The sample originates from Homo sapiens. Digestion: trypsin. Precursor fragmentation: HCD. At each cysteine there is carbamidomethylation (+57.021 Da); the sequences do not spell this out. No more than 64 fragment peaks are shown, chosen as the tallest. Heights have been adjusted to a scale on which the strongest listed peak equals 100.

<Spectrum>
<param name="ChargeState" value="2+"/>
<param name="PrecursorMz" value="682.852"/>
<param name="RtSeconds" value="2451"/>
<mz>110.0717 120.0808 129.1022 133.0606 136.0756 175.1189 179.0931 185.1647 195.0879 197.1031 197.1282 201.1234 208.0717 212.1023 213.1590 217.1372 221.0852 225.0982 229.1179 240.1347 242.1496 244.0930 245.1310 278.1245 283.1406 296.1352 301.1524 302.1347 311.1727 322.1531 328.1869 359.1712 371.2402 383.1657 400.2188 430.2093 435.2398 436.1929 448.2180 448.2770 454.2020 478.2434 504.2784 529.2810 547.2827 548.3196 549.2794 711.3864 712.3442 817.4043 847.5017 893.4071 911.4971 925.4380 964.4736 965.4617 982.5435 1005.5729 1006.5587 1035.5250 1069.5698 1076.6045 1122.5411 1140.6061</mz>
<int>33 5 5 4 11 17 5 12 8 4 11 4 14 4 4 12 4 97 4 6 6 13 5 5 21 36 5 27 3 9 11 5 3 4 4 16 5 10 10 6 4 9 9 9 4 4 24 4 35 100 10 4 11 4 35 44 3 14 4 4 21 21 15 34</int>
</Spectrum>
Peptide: SHASASLYLLM[Oxidation]R
How sure: very strong
Modified residues: oxidation on M11; Calculated monoisotopic mass: 1363.6918 Da; Bonds covered: 9 of 11; Organism: Homo sapiens; Stretches of unproven order: S1-H2, S6-L7
Assignments:
m/z 110.07: Imm-H
m/z 136.08: Imm-Y
m/z 175.12: y1
m/z 197.10: a2
m/z 225.10: b2
m/z 278.12: b3-H2O
m/z 296.14: b3
m/z 322.15: y2
m/z 371.24: y3-CH4SO
m/z 383.17: b4
m/z 435.24: y3
m/z 436.19: b5-H2O
m/z 454.20: b5
m/z 548.32: y4
m/z 711.39: y5
m/z 847.50: y7-CH4SO
m/z 911.50: y7
m/z 982.54: y8
m/z 1005.57: y9-CH4SO
m/z 1069.57: y9
m/z 1076.60: y10-CH4SO
m/z 1140.61: y10